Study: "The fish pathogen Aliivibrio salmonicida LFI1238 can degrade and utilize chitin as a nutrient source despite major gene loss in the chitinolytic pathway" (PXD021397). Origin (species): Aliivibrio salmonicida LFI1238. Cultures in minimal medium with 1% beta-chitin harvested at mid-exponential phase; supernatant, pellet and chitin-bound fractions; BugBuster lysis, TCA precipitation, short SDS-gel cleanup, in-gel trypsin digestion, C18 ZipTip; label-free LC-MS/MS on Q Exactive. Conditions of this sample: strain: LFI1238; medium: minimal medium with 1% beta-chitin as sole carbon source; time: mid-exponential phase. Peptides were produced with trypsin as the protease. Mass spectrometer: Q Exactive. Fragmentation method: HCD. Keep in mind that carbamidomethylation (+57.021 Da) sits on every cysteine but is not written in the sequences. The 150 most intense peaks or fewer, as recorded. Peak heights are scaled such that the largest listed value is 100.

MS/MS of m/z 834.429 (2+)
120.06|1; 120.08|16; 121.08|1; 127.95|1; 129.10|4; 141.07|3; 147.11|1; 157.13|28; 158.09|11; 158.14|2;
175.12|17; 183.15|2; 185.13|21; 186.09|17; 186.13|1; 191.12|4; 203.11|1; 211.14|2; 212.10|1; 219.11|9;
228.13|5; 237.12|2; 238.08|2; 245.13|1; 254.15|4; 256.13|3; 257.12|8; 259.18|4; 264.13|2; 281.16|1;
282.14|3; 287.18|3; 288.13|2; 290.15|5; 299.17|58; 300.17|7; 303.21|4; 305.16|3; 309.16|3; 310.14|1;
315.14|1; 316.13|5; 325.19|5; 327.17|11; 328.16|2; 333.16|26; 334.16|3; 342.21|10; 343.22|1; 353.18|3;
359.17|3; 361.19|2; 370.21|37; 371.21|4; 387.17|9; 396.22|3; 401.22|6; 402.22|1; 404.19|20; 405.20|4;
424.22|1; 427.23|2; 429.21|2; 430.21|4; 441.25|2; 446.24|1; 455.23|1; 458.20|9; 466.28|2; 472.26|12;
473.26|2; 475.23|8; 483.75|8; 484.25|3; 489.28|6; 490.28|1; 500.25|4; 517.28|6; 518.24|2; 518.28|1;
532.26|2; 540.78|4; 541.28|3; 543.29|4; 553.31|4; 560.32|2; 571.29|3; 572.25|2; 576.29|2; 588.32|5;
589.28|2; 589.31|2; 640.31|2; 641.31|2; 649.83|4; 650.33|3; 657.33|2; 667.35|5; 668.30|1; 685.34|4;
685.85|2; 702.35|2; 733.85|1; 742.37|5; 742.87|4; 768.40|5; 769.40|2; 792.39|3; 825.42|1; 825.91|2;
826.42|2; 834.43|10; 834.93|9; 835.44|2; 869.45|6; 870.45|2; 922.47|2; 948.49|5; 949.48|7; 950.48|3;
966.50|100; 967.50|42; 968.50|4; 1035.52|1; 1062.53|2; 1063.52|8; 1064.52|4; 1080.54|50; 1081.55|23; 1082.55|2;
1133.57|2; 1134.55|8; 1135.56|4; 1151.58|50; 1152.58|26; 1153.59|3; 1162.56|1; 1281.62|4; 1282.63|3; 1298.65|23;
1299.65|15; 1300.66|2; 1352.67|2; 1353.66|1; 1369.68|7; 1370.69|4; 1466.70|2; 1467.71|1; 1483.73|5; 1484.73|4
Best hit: AINAFANPTTNSYKR, 99%
Mods: none | Elemental formula: C73H114N22O23 | Theoretical neutral mass: 1666.8427 Da | Bonds covered: 13 of 14 | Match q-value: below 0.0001 | Protein match: Glutamine synthetase (glnA, B6EGQ9) | Location: 308-322
Fragment assignments: 120.08 imm F, 121.08 imm F iso1, 157.13 a2, 158.09 y1-NH3, 158.14 a2 iso1, 175.12 y1, 185.13 b2, 186.09 internal-NA, 186.13 b2 iso1, 191.12 internal-AF-CO, 212.10 internal-NP, 219.11 internal-AF, 228.13 internal-IN, 281.16 b3-H2O, 282.14 b3-NH3, 290.15 internal-AFA, 299.17 b3, 300.17 b3 iso1, 303.21 y2, 333.16 internal-NAF, 334.16 internal-NAF iso1, 342.21 a4, 343.22 a4 iso1, 353.18 b4-NH3, 370.21 b4, 371.21 b4 iso1, 404.19 internal-NAFA, 405.20 internal-NAFA iso1, 430.21 internal-FANP, 446.24 internal-INAF, 466.28 y3, 483.75 y8^2+, 484.25 y8^2+ iso1, 489.28 a5, 490.28 a5 iso1, 500.25 b5-NH3, 517.28 b5, 518.28 b5 iso1, 532.26 y9-NH3^2+, 540.78 y9^2+, 541.28 y9^2+ iso1, 553.31 y4, 560.32 a6, 571.29 b6-NH3, 576.29 y10^2+, 588.32 b6, 649.83 y11^2+, 650.33 y11^2+ iso1, 667.35 y5, 702.35 b7, 733.85 y13-NH3^2+, 742.37 y13^2+, 742.87 y13^2+ iso1, 768.40 y6, 769.40 y6 iso1, 825.42 parent-H2O^2+, 825.91 parent-NH3^2+, 826.42 parent-NH3^2+ iso1, 834.43 parent^2+, 834.93 parent^2+ iso1, 835.44 parent^2+ iso2, 869.45 y7, 870.45 y7 iso1, 948.49 y8-H2O, 949.48 y8-NH3, 950.48 y8-NH3 iso1, 966.50 y8, 967.50 y8 iso1, 968.50 y8 iso2, 1062.53 y9-H2O, 1063.52 y9-NH3, 1064.52 y9-NH3 iso1, 1080.54 y9, 1081.55 y9 iso1, 1082.55 y9 iso2, 1133.57 y10-H2O, 1134.55 y10-NH3, 1135.56 y10-NH3 iso1, 1151.58 y10, 1152.58 y10 iso1, 1153.59 y10 iso2, 1281.62 y11-NH3, 1282.63 y11-NH3 iso1, 1298.65 y11, 1299.65 y11 iso1, 1300.66 y11 iso2, 1352.67 y12-NH3, 1369.68 y12, 1370.69 y12 iso1, 1466.70 y13-NH3, 1467.71 y13-NH3 iso1, 1483.73 y13, 1484.73 y13 iso1